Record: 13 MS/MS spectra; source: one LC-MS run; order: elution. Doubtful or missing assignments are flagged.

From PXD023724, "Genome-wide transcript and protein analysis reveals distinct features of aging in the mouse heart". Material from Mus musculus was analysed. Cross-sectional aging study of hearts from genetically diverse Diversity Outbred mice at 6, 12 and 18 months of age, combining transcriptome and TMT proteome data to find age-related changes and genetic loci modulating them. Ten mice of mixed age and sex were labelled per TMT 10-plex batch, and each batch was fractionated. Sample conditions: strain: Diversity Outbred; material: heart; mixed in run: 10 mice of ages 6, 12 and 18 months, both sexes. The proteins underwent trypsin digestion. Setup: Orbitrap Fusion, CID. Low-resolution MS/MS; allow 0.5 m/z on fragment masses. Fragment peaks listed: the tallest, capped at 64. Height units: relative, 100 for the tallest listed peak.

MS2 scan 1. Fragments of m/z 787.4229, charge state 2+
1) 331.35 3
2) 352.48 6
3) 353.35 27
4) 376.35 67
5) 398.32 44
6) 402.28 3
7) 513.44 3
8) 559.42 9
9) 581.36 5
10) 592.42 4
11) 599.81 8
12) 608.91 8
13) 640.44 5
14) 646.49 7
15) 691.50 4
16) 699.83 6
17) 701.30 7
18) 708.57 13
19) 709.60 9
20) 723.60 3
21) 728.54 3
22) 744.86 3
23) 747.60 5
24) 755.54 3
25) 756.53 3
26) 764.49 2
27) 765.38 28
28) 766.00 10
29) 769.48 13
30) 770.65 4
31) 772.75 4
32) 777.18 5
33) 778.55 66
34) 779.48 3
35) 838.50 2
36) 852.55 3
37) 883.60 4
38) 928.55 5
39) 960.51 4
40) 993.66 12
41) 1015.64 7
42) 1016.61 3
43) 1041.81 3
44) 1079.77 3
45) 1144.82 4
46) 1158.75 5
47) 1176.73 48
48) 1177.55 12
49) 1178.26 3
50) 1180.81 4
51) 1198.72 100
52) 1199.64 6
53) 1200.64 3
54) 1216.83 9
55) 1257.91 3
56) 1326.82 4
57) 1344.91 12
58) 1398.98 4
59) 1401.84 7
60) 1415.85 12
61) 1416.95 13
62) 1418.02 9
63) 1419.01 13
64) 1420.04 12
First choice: (tmt)-SLESTNVTDK(tmt) plus a sodium ion in place of a proton (+21.982 Da), site not determined
Probability correct: 0.90
From protein: Cysteine and glycine-rich protein 3 (Csrp3, P50462)
Assigned peaks: b9 = 1198.72 | y1 = 376.35 | precursor-H2O++ = 778.55 | b3 = 559.42 | y7 = 1015.64 | b4 = 646.49 | b9 M+1 = 1199.64 | y6 = 928.55 | b5 = 747.60 | b7 = 960.51 | y8 = 1144.82 | y9 = 1257.91 | a2 = 402.28 | y7 M+1 = 1016.61 | y2 = 513.44

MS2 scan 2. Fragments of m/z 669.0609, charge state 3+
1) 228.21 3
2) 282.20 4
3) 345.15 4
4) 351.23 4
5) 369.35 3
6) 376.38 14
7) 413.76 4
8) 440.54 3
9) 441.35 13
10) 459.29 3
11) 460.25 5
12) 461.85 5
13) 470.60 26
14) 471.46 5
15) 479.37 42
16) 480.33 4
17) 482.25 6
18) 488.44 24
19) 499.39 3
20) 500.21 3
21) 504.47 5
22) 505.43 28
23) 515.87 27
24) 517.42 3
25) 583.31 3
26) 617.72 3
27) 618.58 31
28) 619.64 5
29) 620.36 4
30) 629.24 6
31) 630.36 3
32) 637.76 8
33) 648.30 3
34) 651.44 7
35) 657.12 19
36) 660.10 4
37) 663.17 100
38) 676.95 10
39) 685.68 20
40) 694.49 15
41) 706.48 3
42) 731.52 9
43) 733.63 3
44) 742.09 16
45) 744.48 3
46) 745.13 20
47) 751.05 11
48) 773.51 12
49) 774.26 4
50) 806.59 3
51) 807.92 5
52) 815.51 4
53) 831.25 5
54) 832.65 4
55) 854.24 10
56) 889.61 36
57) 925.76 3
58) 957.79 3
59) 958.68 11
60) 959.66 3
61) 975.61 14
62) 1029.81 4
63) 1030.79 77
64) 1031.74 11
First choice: QVASMTK(tmt)PTTIIEK(tmt)
Probability correct: 0.99
PTMs: a TMT 6/10/11-plex tag on K7 and a TMT 6/10/11-plex tag on K14
Formula: C83[13C]8H159N19[15N]2O26S
Calculated monoisotopic mass: 2004.1695 Da
From protein: Fatty acid-binding protein, heart (Fabp3, P11404)
Order taken from the database: Q1-V2, S4-M5, T6-K7, P8-T9
Assigned peaks: precursor-H2O+++ = 663.17 | y7 = 1030.79 | b7-H2O++ = 479.37 | y12++ = 889.61 | y3 = 618.58 | y2 = 505.43 | y7++ = 515.87 | b7++ or y2-NH3 = 488.44 | y9++ = 745.13 | b11-H2O++ or y8-H2O++ = 685.68 | b12-H2O++ = 742.09 | b11++ or y8++ = 694.49 | y1 = 376.38 | b7 = 975.61 | y7 M+1 = 1031.74 | b12++ = 751.05 | y11++ = 854.24 | y4 = 731.52 | b10++ = 637.76 | y3 M+1 = 619.64 | b3-NH3 = 282.20 | y5 = 832.65 | b5-H2O = 499.39 | b4-NH3 = 369.35 | b5 = 517.42 | b2 = 228.21

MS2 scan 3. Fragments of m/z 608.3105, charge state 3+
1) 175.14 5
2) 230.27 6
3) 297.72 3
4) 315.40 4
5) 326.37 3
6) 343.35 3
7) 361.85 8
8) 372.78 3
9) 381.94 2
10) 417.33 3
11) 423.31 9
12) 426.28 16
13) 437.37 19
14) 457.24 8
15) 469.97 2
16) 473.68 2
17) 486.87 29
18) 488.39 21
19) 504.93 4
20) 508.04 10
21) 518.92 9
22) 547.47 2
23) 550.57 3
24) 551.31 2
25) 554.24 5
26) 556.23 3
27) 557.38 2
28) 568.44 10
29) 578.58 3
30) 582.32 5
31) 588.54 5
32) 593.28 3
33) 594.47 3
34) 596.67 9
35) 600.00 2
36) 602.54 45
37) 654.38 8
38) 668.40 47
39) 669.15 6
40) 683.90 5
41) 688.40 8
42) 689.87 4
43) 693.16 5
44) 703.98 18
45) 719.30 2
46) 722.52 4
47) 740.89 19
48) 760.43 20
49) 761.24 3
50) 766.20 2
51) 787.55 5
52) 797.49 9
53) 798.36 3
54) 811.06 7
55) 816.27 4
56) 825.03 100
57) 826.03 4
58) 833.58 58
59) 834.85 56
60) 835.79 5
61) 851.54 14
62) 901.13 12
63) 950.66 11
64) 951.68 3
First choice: (tmt)-IGGHGAEYVAEALER with a sodium ion in place of a proton (+21.982 Da); the site is not settled
Probability correct: 0.90
From protein: Alpha-globin (Hbat1, A8DUV1)
Assigned peaks: b14++ = 825.03 | b7-H2O = 833.58 | b11++ = 668.40 | precursor-H2O+++ = 602.54 | y8++ = 486.87 | y4 = 488.39 | b13++ = 760.43 | y14++ = 740.89 | b7++ = 426.28 | b7 = 851.54 | b8++ = 508.04 | b3 = 457.24 | y12++ = 683.90 | y1 = 175.14 | b6 = 722.52 | a1 = 315.40 | b1 = 343.35 | b4 = 594.47 | y3 = 417.33 | y9++ = 551.31

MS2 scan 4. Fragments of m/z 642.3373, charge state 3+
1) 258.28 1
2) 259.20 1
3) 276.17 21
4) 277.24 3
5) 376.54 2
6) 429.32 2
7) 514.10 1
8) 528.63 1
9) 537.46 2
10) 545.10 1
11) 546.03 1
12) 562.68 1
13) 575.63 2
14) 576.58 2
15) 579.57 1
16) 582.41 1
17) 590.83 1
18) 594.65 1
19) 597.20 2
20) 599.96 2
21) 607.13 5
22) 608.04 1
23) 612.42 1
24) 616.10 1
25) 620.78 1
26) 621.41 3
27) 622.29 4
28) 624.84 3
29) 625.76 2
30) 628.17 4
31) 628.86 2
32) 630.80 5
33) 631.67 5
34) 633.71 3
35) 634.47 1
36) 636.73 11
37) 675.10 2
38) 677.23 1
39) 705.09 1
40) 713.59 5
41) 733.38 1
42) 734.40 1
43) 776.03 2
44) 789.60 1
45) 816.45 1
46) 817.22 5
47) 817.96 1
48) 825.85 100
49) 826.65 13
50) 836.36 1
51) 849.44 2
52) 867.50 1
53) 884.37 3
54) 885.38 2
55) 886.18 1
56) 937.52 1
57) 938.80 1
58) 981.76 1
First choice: unassigned

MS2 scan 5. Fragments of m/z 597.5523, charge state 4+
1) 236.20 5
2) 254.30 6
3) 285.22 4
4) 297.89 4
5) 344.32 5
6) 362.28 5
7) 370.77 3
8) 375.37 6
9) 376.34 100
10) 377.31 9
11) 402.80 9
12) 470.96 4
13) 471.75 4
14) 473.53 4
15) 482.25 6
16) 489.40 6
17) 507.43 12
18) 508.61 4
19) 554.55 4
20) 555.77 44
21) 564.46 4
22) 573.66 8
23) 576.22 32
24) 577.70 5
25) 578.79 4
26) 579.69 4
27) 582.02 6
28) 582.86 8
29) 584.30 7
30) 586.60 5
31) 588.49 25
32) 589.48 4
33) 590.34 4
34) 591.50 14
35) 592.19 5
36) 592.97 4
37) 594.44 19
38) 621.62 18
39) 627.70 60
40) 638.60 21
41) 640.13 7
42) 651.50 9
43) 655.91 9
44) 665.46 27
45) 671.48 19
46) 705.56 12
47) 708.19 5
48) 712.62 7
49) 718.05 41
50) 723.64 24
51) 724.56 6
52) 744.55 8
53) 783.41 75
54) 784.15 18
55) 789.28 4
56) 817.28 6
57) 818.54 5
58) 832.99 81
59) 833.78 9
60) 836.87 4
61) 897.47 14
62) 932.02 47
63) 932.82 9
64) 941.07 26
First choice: (tmt)-LAEQAERYDEMVESMK(tmt)
Probability correct: 0.90
PTMs: a TMT 6/10/11-plex tag on the N-terminus and a TMT 6/10/11-plex tag on K16
Formula: C96[13C]8H169N23[15N]2O34S2
Calculated monoisotopic mass: 2386.1914 Da
Order taken from the database: L1-Q4, A5-E10
Assigned peaks: y1 = 376.34 | b12++ = 832.99 | b11++ = 783.41 | b14-H2O++ = 932.02 | b10++ = 718.05 | b14++ = 941.07 | y3 = 594.44 | b4 = 671.48 | b13++ = 897.47 | y2 = 507.43 | y1 M+1 = 377.31 | y2-H2O = 489.40 | y4++ = 362.28 | y2 M+1 = 508.61

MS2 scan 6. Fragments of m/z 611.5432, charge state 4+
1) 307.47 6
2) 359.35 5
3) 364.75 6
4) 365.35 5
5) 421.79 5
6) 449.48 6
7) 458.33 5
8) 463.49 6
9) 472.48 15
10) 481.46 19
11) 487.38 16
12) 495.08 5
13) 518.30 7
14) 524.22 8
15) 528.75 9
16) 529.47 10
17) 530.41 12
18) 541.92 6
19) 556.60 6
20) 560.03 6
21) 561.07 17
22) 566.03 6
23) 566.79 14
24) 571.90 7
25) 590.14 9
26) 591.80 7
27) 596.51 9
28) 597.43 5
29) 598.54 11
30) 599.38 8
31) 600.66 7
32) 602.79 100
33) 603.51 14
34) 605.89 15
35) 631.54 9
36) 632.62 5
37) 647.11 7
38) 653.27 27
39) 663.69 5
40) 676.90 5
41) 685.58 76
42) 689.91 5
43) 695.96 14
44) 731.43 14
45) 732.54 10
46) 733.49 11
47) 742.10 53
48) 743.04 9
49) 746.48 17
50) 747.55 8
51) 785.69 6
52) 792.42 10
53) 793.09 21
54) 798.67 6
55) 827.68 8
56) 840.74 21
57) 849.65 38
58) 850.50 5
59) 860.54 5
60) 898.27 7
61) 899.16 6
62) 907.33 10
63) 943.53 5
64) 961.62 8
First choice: (tmt)-WNTDNTLGTEITVEDQLAR with a calcium ion in place of two protons (+37.947 Da); the site is not settled
Probability correct: 0.90
From protein: Non-selective voltage-gated ion channel VDAC1 (Vdac1, Q60932)
Assigned peaks: y12++ = 685.58 | y13++ = 742.10 | y15++ = 849.65 | b6++ = 481.46 | b4 = 746.48 | y4 = 487.38 | y6 = 731.43 | a3 = 603.51 | b2 = 530.41 | y14++ = 792.42 | y16++ = 907.33 | b3 = 631.54 | b4 M+1 = 747.55 | b6 = 961.62 | b6-H2O = 943.53 | b5 = 860.54 | y3 = 359.35

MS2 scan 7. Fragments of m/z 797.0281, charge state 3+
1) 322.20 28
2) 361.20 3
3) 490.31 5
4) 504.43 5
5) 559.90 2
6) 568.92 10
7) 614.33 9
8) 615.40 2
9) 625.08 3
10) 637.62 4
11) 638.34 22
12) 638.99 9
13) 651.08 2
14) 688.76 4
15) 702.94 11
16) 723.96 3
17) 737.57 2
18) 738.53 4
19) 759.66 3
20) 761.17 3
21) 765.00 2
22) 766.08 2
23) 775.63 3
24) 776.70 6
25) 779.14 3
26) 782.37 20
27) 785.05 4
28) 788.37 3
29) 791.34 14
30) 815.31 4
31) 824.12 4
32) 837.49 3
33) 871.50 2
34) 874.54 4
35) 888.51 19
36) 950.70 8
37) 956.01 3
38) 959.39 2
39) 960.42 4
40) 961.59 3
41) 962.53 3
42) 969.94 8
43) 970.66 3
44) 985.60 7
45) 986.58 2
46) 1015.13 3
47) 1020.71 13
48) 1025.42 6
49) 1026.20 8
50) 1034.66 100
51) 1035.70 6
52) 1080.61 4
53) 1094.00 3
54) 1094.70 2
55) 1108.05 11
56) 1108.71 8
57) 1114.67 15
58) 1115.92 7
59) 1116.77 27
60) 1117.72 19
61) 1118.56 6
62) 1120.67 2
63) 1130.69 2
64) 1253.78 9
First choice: (tmt)-MEFTVTSLDENQEYEFR and a sodium ion in place of a proton (+21.982 Da), position not fixed by the fragments
Probability correct: 0.90
From protein: Titin (Ttn, A2ASS6)
Assigned peaks: b15++ = 1034.66 | y2 = 322.20 | b9++ = 638.34 | b13++ = 888.51 | y8 = 1114.67 | precursor-H2O+++ = 791.34 | b10++ = 702.94 | b16++ = 1108.05 | y4 = 614.33 | y15++ = 950.70 | b14++ = 969.94 | y7 = 985.60 | b2 = 490.31 | b12++ = 824.12 | b4 = 738.53 | y16++ = 1015.13 | b5 = 837.49 | b1 = 361.20 | y7 M+1 = 986.58 | y4 M+1 = 615.40 | y6 = 871.50 | b8-H2O = 1120.67

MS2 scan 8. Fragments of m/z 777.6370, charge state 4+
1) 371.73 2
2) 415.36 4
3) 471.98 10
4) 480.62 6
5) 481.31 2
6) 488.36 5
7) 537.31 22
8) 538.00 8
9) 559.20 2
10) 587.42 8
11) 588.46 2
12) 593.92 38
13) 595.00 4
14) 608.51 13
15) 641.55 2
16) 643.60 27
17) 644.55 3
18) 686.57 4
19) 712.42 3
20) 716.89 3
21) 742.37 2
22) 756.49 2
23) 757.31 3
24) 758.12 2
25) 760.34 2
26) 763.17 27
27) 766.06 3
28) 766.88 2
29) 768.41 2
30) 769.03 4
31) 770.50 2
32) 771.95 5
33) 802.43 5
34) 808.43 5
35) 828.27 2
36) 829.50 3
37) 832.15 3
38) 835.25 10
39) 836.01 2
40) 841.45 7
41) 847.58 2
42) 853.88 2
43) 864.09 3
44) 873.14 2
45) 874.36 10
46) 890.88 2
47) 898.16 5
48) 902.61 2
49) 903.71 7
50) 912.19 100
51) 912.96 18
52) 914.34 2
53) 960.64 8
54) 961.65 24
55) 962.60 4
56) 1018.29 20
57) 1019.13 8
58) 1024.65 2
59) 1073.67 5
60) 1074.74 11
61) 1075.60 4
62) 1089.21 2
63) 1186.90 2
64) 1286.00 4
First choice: (tmt)-EDGTQSLIIVPASPSDSGEWTVVAQNR with a sodium ion in place of a proton (+21.982 Da) (unlocalised)
Probability correct: 0.40
Assigned peaks: y17++ = 912.19 | b9++ = 593.92 | b10++ = 643.60 | y18++ = 961.65 | b8++ = 537.31 | y19++ = 1018.29 | y20++ = 1074.74 | y5 = 587.42 | b7 = 960.64 | b8 = 1073.67 | y4 = 488.36 | y6 = 686.57 | b6-H2O = 829.50 | b5 = 760.34 | y7-NH3 = 770.50 | b6 = 847.58 | y5 M+1 = 588.46

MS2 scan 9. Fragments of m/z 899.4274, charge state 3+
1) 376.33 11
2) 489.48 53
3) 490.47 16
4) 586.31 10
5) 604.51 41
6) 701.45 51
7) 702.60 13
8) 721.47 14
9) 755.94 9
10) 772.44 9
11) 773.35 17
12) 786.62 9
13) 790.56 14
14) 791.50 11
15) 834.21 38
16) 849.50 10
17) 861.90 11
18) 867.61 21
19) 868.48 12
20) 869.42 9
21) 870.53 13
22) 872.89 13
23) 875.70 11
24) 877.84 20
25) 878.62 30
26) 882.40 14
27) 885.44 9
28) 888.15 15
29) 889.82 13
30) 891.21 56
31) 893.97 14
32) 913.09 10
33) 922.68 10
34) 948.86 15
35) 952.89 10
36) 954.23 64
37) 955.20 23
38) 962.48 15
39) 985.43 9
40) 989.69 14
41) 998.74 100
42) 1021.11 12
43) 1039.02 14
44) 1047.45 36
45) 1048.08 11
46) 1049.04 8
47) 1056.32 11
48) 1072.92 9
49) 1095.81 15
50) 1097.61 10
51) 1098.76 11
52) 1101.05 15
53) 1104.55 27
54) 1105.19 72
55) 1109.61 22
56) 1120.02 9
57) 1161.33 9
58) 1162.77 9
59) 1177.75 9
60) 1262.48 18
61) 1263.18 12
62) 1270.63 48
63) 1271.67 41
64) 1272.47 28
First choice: (tmt)-DLQDAENFFQFQGDADDLK(tmt) with a sodium ion in place of a proton (+21.982 Da) (unlocalised)
Probability correct: 0.90
From protein: Spectrin beta chain, erythrocytic (Sptb, P15508)
Assigned peaks: y15++ = 998.74 | b14++ = 954.23 | y2 = 489.48 | b4 = 701.45 | y3 = 604.51 | b16++ = 1047.45 | b17++ = 1104.55 | y2 M+1 = 490.47 | y7 = 962.48 | y5 = 790.56 | b15++ or y15-H2O++ = 989.69 | b4 M+1 = 702.60 | y1 = 376.33 | y16++ = 1056.32 | y17++ = 1120.02 | b5 = 772.44 | b18++ = 1161.33

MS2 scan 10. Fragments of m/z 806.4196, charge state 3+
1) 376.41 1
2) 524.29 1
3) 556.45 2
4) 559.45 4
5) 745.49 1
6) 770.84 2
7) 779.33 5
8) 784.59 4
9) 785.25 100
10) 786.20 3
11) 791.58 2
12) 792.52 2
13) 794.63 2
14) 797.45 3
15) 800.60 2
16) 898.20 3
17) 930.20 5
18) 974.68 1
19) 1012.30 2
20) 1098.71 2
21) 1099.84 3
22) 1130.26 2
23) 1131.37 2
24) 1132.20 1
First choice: unknown

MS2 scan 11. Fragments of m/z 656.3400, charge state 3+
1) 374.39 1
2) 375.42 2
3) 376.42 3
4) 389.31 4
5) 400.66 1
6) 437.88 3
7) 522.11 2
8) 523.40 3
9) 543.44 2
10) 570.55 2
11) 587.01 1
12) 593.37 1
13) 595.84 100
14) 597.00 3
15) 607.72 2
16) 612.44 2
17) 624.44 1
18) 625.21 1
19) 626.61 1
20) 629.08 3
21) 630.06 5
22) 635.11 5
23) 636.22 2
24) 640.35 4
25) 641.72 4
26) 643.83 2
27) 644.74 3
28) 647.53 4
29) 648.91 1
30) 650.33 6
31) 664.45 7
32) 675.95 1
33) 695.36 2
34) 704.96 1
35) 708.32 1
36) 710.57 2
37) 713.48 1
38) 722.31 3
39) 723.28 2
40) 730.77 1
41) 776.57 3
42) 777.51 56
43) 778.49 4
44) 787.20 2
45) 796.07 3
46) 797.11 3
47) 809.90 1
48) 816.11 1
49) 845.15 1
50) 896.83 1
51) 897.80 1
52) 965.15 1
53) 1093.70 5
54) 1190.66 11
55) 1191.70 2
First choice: (tmt)-SISFIPPDGEFELMR
Probability correct: 0.45
Other contenders: (tmt)-LALLDNHSSEFNVTR and a sodium ion in place of a proton (+21.982 Da), position not fixed by the fragments (0.15)
Assigned peaks, assuming the first: y10++ = 595.84 | b5 = 777.51 | y10 = 1190.66 | b4 = 664.45 | y9 = 1093.70 | b5 M+1 = 778.49 | y10 M+1 = 1191.70

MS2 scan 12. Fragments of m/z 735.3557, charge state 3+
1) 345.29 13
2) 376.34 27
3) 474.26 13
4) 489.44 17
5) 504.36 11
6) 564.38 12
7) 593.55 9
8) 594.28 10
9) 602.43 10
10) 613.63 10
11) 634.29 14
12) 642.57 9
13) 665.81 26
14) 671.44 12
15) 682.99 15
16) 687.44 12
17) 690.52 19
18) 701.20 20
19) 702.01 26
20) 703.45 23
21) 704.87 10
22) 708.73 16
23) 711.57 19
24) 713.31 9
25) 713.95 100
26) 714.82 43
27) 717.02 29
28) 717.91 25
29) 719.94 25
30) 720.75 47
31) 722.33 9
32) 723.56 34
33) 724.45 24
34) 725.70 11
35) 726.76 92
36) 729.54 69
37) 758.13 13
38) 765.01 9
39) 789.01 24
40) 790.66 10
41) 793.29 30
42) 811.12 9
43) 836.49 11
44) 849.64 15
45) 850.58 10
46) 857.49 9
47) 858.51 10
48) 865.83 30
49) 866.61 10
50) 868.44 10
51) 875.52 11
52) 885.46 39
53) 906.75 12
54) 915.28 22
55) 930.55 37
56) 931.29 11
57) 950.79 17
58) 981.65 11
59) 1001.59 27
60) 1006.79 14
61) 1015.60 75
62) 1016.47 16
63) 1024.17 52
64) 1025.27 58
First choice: (tmt)-PYEC(cam)SEC(cam)GRAFNQK(tmt)
Probability correct: 0.35
Assigned peaks: precursor-H2O+++ = 729.54 | b10++ = 720.75 | y11++ = 793.29 | y1 = 376.34 | y2 = 504.36 | y5 = 836.49 | y10++ = 713.31

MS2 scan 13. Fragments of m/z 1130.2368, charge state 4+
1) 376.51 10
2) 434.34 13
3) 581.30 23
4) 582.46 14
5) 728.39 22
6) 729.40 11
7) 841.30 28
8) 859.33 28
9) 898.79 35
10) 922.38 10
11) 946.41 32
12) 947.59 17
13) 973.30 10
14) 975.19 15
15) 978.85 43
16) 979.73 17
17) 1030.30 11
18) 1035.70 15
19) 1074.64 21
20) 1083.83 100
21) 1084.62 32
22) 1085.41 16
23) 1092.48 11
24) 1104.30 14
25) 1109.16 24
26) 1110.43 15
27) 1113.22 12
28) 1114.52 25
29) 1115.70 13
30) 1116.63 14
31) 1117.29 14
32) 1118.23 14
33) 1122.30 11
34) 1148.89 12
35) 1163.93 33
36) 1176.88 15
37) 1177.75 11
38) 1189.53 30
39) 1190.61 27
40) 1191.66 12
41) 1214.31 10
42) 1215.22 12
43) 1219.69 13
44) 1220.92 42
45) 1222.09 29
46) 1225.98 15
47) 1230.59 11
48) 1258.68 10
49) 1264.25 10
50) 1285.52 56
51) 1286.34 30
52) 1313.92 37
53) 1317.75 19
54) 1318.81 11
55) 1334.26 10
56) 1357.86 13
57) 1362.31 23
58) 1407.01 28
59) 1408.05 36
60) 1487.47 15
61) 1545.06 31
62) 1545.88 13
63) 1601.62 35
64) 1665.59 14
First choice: (tmt)-EGVMEFLLANHPLDC(cam)PIC(cam)DQGGEC(cam)DLQDQSMM(ox)FGSDR picked at isotope +1
Probability correct: 0.50
Other contenders: (tmt)-EGVMEFLLAN(deam)HPLDC(cam)PIC(cam)DQGGEC(cam)DLQDQSMM(ox)FGSDR (0.35)
From protein: NADH-ubiquinone oxidoreductase 75 kDa subunit, mitochondrial (Ndufs1, Q91VD9)
Assigned peaks, assuming the first: b17++ = 1083.83 | b20++ = 1285.52 | b15++ = 978.85 | b19++ = 1220.92 | b21++ = 1313.92 | b14++ = 898.79 | b18++ = 1163.93 | y8 = 946.41 | y10 = 1189.53 | b23++ = 1407.01 | y7 = 859.33 | y7-H2O or b13++ = 841.30 | y10 M+1 = 1190.61 | y5 = 581.30 | y6 = 728.39 | y8 M+1 = 947.59 | b7 = 1035.70 | y17++ = 975.19 | y20++ = 1176.88 | b9 = 1219.69 | y4 = 434.34 | y6 M+1 = 729.40 | b6 = 922.38